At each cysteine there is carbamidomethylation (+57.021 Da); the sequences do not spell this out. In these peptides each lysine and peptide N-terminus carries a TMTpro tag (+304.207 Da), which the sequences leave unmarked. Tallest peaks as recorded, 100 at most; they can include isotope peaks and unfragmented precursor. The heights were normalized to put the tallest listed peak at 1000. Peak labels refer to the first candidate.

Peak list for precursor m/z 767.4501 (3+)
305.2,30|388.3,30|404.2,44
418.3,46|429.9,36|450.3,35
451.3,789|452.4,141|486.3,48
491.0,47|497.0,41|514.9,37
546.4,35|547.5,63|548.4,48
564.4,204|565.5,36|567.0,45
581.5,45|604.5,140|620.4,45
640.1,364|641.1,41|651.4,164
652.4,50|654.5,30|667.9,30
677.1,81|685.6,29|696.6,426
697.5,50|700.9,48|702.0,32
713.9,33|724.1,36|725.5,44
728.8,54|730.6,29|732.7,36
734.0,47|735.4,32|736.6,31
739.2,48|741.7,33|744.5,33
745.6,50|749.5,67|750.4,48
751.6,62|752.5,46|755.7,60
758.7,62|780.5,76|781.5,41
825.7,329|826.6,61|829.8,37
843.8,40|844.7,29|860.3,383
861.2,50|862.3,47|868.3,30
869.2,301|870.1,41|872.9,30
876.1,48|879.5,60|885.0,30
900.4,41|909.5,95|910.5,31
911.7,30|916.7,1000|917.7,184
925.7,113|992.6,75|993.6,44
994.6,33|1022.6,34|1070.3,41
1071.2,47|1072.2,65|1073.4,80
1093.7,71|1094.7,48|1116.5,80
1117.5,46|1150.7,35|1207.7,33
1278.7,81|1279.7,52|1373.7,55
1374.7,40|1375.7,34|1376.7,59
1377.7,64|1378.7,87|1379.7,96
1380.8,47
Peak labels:
- 451.3: y1 +K
- 564.4: y2 +L
- 651.4: y3 +S
- 780.5: y4 +E
- 909.5: y5 +E
- 1022.6: y6 +L
- 404.2: b1 +V
- 879.5: b5
- 992.6: b6 +I
- 1278.7: b10
- 640.1: b10 2+
- 696.6: b11 2+ +L
- 825.7: b13 2+ +EE
- 869.2: b14 2+ +S
- 925.7: b15 2+ +L
- 546.4: y2-H2O
- 620.4: b3-H2O
- 860.3: b14-H2O 2+
- 916.7: b15-H2O 2+
- 604.5: y9 2+ or b9 2+
- 452.4: y1 13C
- 565.5: y2 13C
- 652.4: y3 13C
- 781.5: y4 13C
- 910.5: y5 13C
- 993.6: b6 13C
- 1279.7: b10 13C
Potential peptides:
1) VSFLQITGGALEESLK (prob. 99%)
Calculated monoisotopic mass: 2299.3284 Da | Cleavages seen: 9 of 15 | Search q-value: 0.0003 | From protein: Transmembrane protein 135 (TMEM135, Q86UB9) | Position in protein: 25-40 | Protein's organism: Homo sapiens | Stretches of unproven order: S2-Q5, T7-A10

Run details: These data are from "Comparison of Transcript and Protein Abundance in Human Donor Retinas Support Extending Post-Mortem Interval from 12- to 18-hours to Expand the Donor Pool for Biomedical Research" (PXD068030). Species of origin: Homo sapiens. Conditions of this sample: material: retina (macular punch inferior to fovea); mixed in multiplex: post-mortem interval 12 h and 18 h, 7 donors; fraction: high pH fraction 32% acetonitrile. Cleavage enzyme: trypsin. Spectra from Orbitrap Eclipse, fragmentation method CID. Expect fragment mass errors of up to 0.5 m/z.